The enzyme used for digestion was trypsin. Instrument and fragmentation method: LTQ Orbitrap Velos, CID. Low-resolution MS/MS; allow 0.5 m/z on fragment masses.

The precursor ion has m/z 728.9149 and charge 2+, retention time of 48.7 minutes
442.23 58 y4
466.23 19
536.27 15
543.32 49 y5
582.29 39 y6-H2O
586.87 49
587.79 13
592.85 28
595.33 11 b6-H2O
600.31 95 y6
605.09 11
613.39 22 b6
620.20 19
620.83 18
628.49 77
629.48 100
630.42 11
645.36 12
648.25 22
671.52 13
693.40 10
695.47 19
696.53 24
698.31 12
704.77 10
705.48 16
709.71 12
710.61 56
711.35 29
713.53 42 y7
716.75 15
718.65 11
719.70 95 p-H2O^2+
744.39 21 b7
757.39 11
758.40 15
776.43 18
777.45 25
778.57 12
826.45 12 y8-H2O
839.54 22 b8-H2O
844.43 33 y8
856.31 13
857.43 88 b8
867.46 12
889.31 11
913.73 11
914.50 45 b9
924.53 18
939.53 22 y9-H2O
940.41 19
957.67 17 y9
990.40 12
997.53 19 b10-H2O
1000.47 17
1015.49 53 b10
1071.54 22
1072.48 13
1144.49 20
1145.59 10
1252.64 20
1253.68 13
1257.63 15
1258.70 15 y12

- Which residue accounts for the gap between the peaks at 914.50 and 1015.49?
  The residue mass of threonine (T) is 101.05, which matches the gap of 100.99.

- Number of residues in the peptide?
  Its length is 14 residues.

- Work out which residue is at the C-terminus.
  R = arginine.

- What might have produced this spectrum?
  * VVATEIMIGTPAVR - firm

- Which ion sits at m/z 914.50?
  The ion b9 accounts for m/z 914.50: the first 9 residues (VVATEIMIG), charge 1+.

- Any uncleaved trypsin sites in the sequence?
  None.

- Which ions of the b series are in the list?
  b6, b7, b8, b9 and b10.